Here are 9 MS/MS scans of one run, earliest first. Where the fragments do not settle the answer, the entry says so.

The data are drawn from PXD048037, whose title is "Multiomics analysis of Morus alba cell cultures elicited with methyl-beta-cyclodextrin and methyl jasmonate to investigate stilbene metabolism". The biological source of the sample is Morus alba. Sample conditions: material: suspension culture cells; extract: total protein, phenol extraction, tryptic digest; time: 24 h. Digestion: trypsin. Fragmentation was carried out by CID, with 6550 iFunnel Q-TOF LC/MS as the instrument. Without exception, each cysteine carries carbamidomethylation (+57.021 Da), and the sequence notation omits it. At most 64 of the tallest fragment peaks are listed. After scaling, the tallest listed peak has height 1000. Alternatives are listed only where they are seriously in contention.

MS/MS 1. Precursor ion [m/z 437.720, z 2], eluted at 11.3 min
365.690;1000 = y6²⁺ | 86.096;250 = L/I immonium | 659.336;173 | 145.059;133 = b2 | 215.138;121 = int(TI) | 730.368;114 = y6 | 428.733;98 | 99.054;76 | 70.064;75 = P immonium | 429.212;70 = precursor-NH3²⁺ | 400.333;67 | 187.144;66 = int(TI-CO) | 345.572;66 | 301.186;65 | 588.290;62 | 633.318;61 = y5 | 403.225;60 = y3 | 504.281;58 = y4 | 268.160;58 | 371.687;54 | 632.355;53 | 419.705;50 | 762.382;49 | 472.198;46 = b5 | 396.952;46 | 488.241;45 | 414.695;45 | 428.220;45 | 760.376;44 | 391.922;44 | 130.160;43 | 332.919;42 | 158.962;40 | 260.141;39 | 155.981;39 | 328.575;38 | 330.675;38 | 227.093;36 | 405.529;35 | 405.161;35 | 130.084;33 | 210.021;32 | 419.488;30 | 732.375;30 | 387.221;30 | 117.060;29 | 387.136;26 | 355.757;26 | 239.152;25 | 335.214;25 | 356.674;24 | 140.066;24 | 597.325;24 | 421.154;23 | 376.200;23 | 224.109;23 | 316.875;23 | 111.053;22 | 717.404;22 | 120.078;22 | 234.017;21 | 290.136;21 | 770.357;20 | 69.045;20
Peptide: GSPETIRD
Estimated confidence: 0.65
Next best: GSPETLRD, 0.25

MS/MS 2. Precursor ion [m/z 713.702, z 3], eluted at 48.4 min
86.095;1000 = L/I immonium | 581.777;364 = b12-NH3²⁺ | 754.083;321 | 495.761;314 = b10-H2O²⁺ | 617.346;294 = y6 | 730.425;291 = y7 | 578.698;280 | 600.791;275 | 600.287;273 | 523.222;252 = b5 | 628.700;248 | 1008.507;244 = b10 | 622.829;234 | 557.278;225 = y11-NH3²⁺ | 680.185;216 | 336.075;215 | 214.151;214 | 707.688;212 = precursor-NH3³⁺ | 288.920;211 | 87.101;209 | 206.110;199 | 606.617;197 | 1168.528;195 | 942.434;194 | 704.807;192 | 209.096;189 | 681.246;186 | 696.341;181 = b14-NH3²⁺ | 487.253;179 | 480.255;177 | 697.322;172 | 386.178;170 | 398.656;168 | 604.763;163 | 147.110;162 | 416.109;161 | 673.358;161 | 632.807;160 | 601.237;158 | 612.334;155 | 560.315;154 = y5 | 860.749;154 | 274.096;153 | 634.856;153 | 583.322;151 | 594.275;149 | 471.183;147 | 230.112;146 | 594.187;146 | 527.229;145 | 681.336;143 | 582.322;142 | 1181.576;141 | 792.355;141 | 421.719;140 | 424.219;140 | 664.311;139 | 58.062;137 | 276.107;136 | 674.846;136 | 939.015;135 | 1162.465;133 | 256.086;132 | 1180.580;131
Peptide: ANAEHALSTLNGTQLGGQSIR picked at isotope +1
Estimated confidence: 0.20
Next best: ANAEHALSTLN[Deamidated]GTQLGGQSIR, 0.20; ANAEHALSTLNGTQ[Deamidated]LGGQSIR, 0.05

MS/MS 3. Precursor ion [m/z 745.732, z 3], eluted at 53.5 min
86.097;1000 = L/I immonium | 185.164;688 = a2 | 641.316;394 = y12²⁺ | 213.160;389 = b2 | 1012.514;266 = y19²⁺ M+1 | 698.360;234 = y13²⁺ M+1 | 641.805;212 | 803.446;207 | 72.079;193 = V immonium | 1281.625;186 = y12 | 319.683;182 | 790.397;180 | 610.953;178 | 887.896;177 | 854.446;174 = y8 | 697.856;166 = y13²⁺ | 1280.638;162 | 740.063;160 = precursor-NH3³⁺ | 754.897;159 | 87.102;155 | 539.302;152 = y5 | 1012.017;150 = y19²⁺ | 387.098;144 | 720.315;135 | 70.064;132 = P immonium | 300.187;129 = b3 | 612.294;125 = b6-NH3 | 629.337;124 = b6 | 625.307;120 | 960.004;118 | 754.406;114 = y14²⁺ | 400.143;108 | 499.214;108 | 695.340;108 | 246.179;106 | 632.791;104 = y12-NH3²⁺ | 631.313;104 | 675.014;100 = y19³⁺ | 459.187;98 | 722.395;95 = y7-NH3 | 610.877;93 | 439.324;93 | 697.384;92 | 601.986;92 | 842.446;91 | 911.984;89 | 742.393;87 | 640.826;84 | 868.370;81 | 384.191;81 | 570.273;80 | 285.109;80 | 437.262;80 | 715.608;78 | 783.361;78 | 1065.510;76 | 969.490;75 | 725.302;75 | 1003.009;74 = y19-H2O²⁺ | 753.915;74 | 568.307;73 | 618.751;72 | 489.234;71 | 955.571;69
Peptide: LVSNSQVILPNSEN[Deamidated]TVGGHLR
Estimated confidence: 0.85

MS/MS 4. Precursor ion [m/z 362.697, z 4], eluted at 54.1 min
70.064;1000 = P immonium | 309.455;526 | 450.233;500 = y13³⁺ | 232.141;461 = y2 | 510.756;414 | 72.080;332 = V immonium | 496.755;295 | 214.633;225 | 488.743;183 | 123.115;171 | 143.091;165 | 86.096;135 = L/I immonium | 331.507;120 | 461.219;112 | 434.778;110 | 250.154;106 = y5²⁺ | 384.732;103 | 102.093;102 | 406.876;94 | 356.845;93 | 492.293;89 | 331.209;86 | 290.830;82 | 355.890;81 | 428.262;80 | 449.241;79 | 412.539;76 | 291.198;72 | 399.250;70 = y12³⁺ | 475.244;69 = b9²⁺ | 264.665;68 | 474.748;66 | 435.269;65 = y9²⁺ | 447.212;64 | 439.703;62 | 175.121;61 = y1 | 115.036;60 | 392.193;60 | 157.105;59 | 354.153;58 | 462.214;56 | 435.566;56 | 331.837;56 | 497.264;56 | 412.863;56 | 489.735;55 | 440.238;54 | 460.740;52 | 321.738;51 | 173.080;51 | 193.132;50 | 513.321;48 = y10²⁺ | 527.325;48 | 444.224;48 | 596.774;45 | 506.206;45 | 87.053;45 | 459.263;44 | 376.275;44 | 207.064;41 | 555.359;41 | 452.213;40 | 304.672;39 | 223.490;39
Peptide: VDLGRILGSGPLGR plus a calcium ion in place of two protons (+37.947 Da), site not determined
Estimated confidence: 0.50

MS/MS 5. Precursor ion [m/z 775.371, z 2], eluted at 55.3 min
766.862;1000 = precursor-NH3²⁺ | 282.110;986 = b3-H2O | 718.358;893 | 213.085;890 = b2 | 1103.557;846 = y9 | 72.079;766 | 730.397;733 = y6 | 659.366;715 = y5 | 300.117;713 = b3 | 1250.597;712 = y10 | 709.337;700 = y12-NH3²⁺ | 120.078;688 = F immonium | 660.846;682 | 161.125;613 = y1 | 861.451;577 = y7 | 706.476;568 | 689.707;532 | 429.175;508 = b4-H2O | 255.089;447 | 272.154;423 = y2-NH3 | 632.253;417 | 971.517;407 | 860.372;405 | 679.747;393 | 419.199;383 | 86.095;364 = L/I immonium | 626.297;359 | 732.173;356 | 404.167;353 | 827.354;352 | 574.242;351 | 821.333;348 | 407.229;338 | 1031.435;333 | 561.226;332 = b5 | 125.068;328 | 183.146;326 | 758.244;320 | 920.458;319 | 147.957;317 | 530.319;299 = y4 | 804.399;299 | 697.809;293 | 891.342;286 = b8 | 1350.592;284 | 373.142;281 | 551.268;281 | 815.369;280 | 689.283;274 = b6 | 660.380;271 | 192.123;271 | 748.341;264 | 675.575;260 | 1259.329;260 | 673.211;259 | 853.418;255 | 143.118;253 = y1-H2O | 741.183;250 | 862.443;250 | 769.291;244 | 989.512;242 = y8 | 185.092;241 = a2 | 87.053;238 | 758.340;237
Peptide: DPSFNQMAEQLQK[Methyl]
Estimated confidence: 0.90

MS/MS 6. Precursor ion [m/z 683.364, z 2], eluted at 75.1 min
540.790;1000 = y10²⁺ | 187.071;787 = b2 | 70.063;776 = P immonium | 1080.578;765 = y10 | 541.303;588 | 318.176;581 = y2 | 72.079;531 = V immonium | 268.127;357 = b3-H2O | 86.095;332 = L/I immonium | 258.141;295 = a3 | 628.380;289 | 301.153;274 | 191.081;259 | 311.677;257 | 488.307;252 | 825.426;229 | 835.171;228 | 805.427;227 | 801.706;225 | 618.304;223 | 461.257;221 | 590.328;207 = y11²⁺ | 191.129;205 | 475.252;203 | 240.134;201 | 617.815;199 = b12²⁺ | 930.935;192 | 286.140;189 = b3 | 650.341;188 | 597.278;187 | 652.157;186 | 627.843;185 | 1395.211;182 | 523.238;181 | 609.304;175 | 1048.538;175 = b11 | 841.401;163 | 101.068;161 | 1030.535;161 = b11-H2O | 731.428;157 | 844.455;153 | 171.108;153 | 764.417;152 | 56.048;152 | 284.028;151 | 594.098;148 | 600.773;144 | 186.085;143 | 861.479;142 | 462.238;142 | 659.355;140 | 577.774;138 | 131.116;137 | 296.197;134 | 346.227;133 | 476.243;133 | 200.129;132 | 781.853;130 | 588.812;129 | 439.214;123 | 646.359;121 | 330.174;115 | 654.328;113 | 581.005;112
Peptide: EGVPTAVSHGLWL
Estimated confidence: 0.45

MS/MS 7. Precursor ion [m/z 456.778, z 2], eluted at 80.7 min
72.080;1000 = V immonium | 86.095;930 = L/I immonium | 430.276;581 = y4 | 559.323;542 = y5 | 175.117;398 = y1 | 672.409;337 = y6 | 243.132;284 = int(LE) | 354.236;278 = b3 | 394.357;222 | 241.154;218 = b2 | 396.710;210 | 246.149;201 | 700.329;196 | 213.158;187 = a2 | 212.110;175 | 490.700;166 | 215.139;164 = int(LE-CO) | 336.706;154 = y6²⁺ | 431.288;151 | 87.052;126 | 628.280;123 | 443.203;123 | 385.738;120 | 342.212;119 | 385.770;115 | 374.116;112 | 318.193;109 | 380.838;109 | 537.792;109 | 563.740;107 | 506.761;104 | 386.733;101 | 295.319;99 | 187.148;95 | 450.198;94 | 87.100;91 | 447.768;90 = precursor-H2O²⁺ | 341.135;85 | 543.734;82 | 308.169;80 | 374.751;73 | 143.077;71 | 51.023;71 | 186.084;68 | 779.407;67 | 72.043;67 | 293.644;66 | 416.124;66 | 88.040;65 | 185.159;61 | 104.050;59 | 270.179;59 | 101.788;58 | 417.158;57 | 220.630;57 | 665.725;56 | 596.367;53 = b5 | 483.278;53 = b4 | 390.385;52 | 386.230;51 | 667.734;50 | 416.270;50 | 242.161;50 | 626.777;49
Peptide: [Formyl]-IVLELAAR
Estimated confidence: 0.85

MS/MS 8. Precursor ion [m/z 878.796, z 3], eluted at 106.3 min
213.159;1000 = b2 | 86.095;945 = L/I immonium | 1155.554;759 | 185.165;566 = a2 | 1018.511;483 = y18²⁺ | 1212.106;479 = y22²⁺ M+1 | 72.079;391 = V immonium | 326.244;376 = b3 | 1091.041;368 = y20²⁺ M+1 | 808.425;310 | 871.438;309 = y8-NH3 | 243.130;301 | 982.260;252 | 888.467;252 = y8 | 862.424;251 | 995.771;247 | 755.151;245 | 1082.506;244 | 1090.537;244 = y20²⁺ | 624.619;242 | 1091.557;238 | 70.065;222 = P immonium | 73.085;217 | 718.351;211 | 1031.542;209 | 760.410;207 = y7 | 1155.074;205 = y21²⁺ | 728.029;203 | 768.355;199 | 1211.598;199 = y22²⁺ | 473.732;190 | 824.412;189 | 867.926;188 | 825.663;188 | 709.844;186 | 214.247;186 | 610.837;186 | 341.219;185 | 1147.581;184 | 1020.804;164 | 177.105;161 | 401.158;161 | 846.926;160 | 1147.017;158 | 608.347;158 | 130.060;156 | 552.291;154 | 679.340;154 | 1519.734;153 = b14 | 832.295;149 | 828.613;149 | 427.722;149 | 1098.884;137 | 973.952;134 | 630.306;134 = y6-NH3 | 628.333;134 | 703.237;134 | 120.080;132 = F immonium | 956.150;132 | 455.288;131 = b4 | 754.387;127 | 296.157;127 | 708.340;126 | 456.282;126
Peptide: VILEGSPESPLDFIQVQIANVESK + a sodium ion in place of a proton (+21.982 Da) (site open)
Estimated confidence: 0.40

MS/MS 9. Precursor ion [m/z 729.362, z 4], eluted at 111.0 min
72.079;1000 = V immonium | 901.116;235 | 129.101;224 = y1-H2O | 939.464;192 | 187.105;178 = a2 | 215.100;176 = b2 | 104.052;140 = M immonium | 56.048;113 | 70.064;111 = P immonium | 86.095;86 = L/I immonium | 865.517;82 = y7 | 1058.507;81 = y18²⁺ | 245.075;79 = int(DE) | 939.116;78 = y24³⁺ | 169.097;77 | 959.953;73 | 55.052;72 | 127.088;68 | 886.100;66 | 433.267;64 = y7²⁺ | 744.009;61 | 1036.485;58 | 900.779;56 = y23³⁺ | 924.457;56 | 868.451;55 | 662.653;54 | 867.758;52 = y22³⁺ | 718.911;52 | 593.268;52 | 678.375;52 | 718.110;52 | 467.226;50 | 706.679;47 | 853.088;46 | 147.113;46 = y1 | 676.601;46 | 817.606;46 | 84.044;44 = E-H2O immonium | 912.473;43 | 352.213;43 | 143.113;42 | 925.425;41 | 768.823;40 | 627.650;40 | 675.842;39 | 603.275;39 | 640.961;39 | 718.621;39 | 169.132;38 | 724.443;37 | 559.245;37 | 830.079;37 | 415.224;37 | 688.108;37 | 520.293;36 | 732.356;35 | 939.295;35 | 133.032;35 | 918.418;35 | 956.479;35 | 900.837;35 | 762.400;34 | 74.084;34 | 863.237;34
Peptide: VDVDELKPVAAEWEVEAMPTFLFLK + a calcium ion in place of two protons (+37.947 Da) (site open)
Estimated confidence: 0.40